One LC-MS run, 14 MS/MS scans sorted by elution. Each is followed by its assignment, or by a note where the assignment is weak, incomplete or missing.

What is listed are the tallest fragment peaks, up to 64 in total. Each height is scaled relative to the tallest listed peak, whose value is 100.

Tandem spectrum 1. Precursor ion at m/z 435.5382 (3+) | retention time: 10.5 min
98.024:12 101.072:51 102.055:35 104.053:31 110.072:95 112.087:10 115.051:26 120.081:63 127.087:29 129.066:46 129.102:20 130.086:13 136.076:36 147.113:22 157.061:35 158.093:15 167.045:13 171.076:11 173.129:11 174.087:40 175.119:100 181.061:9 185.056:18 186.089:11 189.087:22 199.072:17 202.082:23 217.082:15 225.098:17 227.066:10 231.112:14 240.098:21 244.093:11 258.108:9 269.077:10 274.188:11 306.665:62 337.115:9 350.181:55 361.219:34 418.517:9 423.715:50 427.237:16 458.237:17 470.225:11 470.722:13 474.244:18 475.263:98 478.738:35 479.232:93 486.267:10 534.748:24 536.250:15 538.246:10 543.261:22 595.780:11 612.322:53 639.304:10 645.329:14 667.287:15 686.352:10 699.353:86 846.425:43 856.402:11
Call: NSEQFSHNSVR, probability 99%
Explained intensity: 68%
Annotated peaks:
101.07: Q immonium
102.06: E immonium
110.07: H immonium
112.09: R-NH3 immonium
120.08: F immonium
158.09: y1-NH3
174.09: a2
175.12: y1
185.06: b2-NH3
189.09: int. SE-CO
199.07: int. SE-H2O
202.08: b2
217.08: int. SE
225.10: int. SH
240.10: int. EQ-H2O
258.11: int. EQ
274.19: y2
306.67: y5²⁺
350.18: y6²⁺
361.22: y3
423.72: y7²⁺
458.24: y4-NH3
475.26: y4
478.74: y8-H2O²⁺
479.23: y8-NH3²⁺
543.26: y9-H2O²⁺
595.78: y10²⁺
612.32: y5
699.35: y6
846.43: y7

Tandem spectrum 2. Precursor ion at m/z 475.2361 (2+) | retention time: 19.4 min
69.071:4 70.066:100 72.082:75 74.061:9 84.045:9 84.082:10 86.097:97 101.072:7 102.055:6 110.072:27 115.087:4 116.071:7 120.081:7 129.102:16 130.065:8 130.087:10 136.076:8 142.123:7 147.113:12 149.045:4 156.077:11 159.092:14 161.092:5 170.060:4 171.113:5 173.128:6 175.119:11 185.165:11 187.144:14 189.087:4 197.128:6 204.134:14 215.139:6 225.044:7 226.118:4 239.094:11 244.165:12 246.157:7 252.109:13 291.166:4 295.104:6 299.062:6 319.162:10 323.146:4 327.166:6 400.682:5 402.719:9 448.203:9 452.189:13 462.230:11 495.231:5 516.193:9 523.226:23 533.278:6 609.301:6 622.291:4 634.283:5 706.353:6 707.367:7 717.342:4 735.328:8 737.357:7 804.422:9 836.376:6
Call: WTEIEGSK, probability 35%; or something unlisted, probability 65%
Annotated peaks:
74.06: T immonium
84.05: E-H2O immonium
84.08: K-NH3 immonium
86.10: L/I immonium
102.06: E immonium
129.10: y1-H2O
130.09: y1-NH3
147.11: y1
159.09: W immonium
291.17: y3

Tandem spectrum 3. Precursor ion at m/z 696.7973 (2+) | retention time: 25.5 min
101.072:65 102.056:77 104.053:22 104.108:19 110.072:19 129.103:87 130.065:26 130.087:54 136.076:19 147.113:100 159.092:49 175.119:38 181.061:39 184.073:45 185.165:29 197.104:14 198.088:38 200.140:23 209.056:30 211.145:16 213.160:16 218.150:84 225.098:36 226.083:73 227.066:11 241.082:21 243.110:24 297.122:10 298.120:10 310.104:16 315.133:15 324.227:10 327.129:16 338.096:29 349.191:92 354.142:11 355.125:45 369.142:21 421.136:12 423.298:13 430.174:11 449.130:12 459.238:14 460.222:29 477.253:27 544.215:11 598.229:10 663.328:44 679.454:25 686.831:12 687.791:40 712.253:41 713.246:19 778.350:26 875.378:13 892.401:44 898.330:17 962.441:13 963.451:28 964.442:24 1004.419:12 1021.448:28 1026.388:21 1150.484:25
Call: QNEENDWQMAK, probability 99%
Explained intensity: 66%
Annotated peaks:
101.07: a1
102.06: E immonium
104.05: M immonium
129.10: y1-H2O
130.09: y1-NH3
147.11: y1
159.09: W immonium
200.14: y2-H2O
218.15: y2
225.10: b2-H2O
226.08: b2-NH3
243.11: b2
349.19: y3
354.14: b3-H2O
355.13: b3-NH3
430.17: int. DWQ
459.24: y4-H2O
460.22: y4-NH3
477.25: y4
544.22: int. NDWQ
663.33: y5
687.79: precursor-H2O²⁺
712.25: b6-H2O
713.25: b6-NH3
778.35: y6
875.38: y7-NH3
892.40: y7
898.33: b7-H2O
1004.42: y8-NH3
1021.45: y8
1026.39: b8-H2O
1150.48: y9

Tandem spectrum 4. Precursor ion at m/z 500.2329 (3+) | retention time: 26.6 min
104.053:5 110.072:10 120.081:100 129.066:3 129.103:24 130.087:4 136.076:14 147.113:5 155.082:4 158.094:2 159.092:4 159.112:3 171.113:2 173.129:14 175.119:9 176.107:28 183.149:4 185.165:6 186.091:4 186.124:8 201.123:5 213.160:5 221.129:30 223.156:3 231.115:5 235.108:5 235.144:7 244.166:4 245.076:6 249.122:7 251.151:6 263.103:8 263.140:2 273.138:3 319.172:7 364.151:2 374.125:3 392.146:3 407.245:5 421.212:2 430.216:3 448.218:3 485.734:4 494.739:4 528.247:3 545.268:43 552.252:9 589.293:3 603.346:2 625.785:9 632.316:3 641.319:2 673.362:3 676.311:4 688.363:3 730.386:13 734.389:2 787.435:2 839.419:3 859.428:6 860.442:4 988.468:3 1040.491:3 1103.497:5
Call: FTFDEEGKPEGSR, probability 99%
Explained intensity: 61%
Annotated peaks:
120.08: F immonium
158.09: y1-NH3
175.12: y1
186.12: int. GK
221.13: a2
231.12: b2-H2O
235.11: int. FD-CO
245.08: int. DE
249.12: b2
263.10: int. FD
273.14: y5²⁺
319.17: y3
364.15: int. TFD
392.15: int. FDE
421.21: y8-H2O²⁺
430.22: y8²⁺
448.22: y4
485.73: y9-H2O²⁺
494.74: y9²⁺
528.25: y5-NH3
545.27: y5
552.25: y10²⁺
625.79: y11²⁺
673.36: y6
676.31: y12²⁺
730.39: y7
859.43: y8
988.47: y9
1103.50: y10

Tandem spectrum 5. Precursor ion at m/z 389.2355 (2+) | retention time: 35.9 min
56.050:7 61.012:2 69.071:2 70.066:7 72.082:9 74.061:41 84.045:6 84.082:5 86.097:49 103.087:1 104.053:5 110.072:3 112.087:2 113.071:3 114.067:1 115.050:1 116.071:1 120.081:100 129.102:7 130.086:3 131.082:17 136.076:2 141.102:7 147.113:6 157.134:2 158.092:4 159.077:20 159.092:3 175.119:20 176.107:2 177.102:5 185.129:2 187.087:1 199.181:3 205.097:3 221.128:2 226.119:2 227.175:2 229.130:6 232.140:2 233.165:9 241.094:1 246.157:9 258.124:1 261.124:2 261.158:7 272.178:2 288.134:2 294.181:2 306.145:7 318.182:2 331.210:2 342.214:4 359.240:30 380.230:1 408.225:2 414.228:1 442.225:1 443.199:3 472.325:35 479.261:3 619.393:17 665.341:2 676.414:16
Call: TGFLLAR, probability 99%
Explained intensity: 78%
Annotated peaks:
74.06: a1
86.10: L/I immonium
112.09: R-NH3 immonium
120.08: F immonium
131.08: a2
157.13: int. LA-CO
158.09: y1-NH3
159.08: b2
175.12: y1
177.10: int. GF-CO
185.13: int. LA
199.18: int. LL-CO
205.10: int. GF
227.18: int. LL
229.13: y2-NH3
233.17: int. FL-CO
246.16: y2
261.16: int. FL
288.13: b3-H2O
306.15: b3
318.18: int. GFL
342.21: y3-NH3
359.24: y3
380.23: precursor-H2O²⁺
472.33: y4
619.39: y5
676.41: y6

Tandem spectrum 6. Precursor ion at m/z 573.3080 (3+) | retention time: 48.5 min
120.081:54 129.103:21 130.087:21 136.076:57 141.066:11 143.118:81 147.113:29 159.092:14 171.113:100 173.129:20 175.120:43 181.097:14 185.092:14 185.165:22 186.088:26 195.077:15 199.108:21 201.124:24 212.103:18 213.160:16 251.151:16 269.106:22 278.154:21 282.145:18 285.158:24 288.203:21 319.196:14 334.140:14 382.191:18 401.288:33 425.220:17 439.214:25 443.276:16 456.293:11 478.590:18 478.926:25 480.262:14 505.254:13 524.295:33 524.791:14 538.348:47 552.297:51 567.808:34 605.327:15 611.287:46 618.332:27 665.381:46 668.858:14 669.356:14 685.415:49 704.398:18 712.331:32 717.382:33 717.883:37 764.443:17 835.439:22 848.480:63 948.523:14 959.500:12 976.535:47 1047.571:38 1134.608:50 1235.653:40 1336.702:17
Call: VANPTTSAQYFHLLR, probability 99%
Explained intensity: 62%
Annotated peaks:
120.08: F immonium
136.08: Y immonium
143.12: a2
171.11: b2
175.12: y1
181.10: int. PT-H2O
186.09: int. AN
199.11: int. PT
212.10: int. NP
251.15: int. HL
285.16: b3
288.20: y2
401.29: y3
478.59: y12³⁺
478.93: y12³⁺+i
480.26: y7-NH3²⁺
524.30: y8²⁺
538.35: y4
567.81: y9²⁺
618.33: y10²⁺
668.86: y11²⁺
669.36: y11²⁺+i
685.42: y5
717.38: y12²⁺
717.88: y12²⁺+i
848.48: y6
976.54: y7
1047.57: y8
1134.61: y9
1235.65: y10
1336.70: y11

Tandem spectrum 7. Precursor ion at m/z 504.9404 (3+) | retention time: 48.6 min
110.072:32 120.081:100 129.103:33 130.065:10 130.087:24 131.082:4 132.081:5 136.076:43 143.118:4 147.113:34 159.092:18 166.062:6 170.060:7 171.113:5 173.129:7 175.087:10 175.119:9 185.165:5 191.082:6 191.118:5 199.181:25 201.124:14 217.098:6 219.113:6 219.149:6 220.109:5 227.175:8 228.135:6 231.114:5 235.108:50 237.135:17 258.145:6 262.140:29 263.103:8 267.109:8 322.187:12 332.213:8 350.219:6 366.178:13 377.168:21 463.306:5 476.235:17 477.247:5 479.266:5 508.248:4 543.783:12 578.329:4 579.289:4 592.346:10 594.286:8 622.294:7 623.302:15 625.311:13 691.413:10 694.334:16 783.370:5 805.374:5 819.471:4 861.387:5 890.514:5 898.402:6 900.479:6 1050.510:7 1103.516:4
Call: LLVHEVQAFVDDK, probability 99%
Explained intensity: 58%
Annotated peaks:
110.07: H immonium
120.08: F immonium
129.10: y1-H2O
130.09: y1-NH3
147.11: y1
191.12: int. AF-CO
199.18: a2
219.11: int. AF
227.18: b2
228.14: int. VQ
237.14: int. VH
262.14: y2
267.11: int. HE
350.22: int. LVH
366.18: int. VHE
377.17: y3
463.31: b4
476.24: y4
592.35: b5
594.29: y10²⁺
623.30: y5
691.41: b6
694.33: y6
805.37: y7-NH3
819.47: b7
890.51: b8
1050.51: y9

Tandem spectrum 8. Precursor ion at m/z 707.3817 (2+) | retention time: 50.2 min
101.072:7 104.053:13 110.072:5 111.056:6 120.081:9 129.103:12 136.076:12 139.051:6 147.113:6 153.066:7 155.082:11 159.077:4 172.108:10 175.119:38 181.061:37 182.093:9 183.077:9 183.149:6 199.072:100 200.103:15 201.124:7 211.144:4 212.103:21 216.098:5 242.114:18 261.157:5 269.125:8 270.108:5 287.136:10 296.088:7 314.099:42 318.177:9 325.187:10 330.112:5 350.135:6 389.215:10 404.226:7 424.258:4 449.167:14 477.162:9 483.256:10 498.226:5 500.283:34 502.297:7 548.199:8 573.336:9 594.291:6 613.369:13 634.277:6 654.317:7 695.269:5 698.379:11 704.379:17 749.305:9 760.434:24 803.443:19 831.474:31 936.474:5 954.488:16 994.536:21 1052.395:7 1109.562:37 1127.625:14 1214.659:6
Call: QASPNIVMALAGNK, probability 99%
Explained intensity: 27%
Annotated peaks:
101.07: a1
104.05: M immonium
129.10: y1-H2O
147.11: y1
172.11: a2
182.09: b2-H2O
183.08: b2-NH3
200.10: b2
261.16: y2
269.13: b3-H2O
270.11: b3-NH3
287.14: b3
318.18: y3
325.19: int. PNI
389.22: y4
424.26: int. PNIV
502.30: y5
573.34: y6
594.29: b6-NH3
698.38: precursor-H2O²⁺
704.38: y7
803.44: y8
1127.63: y11
1214.66: y12

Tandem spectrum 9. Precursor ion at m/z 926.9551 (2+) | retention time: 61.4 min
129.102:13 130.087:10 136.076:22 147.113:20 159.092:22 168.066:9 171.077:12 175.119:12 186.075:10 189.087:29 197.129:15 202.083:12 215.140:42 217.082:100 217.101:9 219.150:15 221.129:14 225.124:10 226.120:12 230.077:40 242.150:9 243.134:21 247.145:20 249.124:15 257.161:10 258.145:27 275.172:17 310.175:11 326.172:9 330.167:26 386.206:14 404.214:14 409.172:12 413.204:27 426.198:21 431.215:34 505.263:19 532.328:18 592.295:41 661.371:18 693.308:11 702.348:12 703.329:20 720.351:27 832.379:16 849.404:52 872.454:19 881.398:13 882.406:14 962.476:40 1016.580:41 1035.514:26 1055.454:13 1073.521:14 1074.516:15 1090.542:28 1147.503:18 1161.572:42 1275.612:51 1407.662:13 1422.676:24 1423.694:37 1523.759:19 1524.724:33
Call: SEITFNAQLEQSTEQK, probability 99%
Explained intensity: 63%
Annotated peaks:
129.10: y1-H2O
130.09: y1-NH3
147.11: y1
189.09: a2
197.13: int. IT-H2O
215.14: int. IT
217.08: b2
221.13: int. TF-CO
225.12: int. EI-H2O
242.15: int. QL
243.13: int. EI
249.12: int. TF
257.16: y2-H2O
258.15: y2-NH3
275.17: y2
330.17: b3
386.21: y3-H2O
404.21: y3
413.20: b4-H2O
431.22: b4
505.26: y4
592.30: y5
702.35: y6-H2O
703.33: y6-NH3
720.35: y6
832.38: y7-NH3
849.40: y7
962.48: y8
1073.52: y9-NH3
1074.52: y9-NH3+i
1090.54: y9
1161.57: y10
1275.61: y11
1422.68: y12
1523.76: y13

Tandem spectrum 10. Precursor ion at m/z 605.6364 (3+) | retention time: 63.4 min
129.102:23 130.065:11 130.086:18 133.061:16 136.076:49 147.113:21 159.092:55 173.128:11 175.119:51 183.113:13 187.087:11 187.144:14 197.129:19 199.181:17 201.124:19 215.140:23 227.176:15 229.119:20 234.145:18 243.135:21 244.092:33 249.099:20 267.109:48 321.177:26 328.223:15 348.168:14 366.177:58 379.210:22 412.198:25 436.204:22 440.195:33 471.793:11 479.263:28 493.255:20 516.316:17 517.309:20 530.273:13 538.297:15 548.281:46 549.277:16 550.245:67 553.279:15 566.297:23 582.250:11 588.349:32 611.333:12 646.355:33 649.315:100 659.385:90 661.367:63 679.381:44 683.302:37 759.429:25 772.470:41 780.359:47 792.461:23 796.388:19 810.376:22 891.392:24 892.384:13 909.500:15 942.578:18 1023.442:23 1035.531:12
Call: EHVLSLLDQMVNDSSK, probability 99%
Explained intensity: 51%
Annotated peaks:
129.10: y1-H2O
130.09: y1-NH3
147.11: y1
173.13: int. LS-CO
183.11: int. LS-H2O
199.18: int. LL-CO
201.12: int. LS
227.18: int. LL
229.12: int. LD
234.15: y2
244.09: int. DQ
249.10: b2-H2O
267.11: b2
321.18: y3
348.17: b3-H2O
366.18: b3
436.20: y4
479.26: b4
538.30: a5
548.28: b5-H2O
550.25: y5
566.30: b5
649.32: y6
661.37: b6-H2O
679.38: b6
780.36: y7
792.46: b7
891.39: y8-NH3
1023.44: y9

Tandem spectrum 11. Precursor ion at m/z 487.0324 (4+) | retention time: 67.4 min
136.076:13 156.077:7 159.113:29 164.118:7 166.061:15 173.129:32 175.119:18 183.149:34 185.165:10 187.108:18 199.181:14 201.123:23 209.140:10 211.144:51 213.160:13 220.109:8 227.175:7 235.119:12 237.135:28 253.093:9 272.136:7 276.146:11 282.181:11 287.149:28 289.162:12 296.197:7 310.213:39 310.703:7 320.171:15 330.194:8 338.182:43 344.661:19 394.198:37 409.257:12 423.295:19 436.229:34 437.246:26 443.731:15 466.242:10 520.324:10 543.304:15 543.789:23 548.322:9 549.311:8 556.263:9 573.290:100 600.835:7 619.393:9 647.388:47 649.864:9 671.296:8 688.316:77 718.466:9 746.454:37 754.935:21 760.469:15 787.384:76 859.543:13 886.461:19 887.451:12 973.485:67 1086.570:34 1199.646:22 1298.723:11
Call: VTVHPLVLLSVVDHFNR, probability 99%
Explained intensity: 85%
Annotated peaks:
159.11: int. SV-CO
173.13: a2
175.12: y1
183.15: int. PL-CO
185.17: int. LV-CO
187.11: int. SV
199.18: int. LL-CO
201.12: b2
209.14: int. VH-CO
211.14: int. PL
213.16: int. LV
227.18: int. LL
235.12: int. HP
237.14: int. VH
253.09: int. DH
272.14: y2-NH3
282.18: b3-H2O
287.15: y4²⁺
289.16: y2
310.21: int. PLV
320.17: int. TVH-H2O
338.18: int. TVH
344.66: y5²⁺
394.20: y6²⁺
423.30: int. PLVL
436.23: y3
443.73: y7²⁺
543.79: y9²⁺
549.31: y14³⁺
556.26: y4-NH3
573.29: y4
619.39: a6
647.39: b6
649.86: y11²⁺
671.30: y5-NH3
688.32: y5
718.47: a7
746.45: b7
754.94: y13²⁺
787.38: y6
859.54: b8
886.46: y7
973.49: y8
1086.57: y9
1199.65: y10
1298.72: y11

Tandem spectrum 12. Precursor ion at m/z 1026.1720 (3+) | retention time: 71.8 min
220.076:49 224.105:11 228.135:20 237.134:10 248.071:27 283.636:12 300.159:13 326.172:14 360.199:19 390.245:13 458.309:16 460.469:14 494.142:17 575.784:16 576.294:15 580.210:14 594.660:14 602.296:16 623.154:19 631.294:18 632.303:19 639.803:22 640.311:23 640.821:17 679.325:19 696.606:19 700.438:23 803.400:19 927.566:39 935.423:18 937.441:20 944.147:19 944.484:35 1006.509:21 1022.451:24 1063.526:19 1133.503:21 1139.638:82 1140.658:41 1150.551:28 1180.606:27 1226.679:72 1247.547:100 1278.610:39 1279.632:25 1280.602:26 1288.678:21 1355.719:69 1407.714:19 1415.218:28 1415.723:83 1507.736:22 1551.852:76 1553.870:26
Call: C(cam)SPGTNTNIIDHSQPVESPDNLIEAVLR, probability 90%
Explained intensity: 39%
Annotated peaks:
220.08: a2
248.07: b2
300.16: int. EAV
326.17: int. PVE
458.31: y4
700.44: y6
927.57: y8
1139.64: y10
1226.68: y11
1355.72: y12
1415.22: y26²⁺
1415.72: y26²⁺+i
1551.85: y14

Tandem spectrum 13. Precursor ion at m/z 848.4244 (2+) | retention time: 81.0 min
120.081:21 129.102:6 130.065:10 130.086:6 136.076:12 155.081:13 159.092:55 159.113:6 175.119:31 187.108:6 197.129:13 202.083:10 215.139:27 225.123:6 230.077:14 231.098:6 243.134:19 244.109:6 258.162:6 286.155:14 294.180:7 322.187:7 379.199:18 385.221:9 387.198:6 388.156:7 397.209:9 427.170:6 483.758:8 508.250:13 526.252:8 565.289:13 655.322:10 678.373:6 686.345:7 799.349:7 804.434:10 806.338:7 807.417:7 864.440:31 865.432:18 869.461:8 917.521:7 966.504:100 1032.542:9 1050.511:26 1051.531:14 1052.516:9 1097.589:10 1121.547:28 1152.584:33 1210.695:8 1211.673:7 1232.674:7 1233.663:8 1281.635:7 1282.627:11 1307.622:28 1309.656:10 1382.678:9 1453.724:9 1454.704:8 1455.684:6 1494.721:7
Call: ELATEWPTLFAFDR, probability 99%
Explained intensity: 43%
Annotated peaks:
120.08: F immonium
159.09: W immonium
175.12: y1
215.14: a2
225.12: b2-H2O
231.10: int. TE
243.13: b2
397.21: b4-H2O
483.76: y8²⁺
508.25: y4
526.25: b5-H2O
655.32: y5
869.46: y7
966.50: y8
1152.58: y9
1281.64: y10
1382.68: y11
1453.72: y12
Likely interfering peptide: NSWGEAWGELGWFR, 2+, precursor 847.89. Ions: b2 202.08, y2 322.19, y4 565.29, y5 678.37, y6 807.42, y7 864.44, y11 1307.62

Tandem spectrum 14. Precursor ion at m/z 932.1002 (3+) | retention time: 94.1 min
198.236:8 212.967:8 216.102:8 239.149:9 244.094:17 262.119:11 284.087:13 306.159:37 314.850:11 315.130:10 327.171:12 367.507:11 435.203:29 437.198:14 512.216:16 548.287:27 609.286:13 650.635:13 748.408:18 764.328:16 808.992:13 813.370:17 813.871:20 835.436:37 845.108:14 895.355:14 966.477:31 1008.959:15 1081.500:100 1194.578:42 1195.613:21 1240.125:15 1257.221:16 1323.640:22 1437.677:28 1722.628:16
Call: DAQNTYAMLTTFNEIDMSSLIEMR, probability 99%
Explained intensity: 63%
Annotated peaks:
244.09: int. NE
262.12: int. FN
306.16: y2
315.13: b3
435.20: y3
512.22: b5-H2O
548.29: y4
748.41: y6
764.33: b7
835.44: y7
895.36: b8
966.48: y8
1081.50: y9
1194.58: y10
1323.64: y11
1437.68: y12

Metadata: The proteins had been digested by trypsin. Fragmentation = HCD.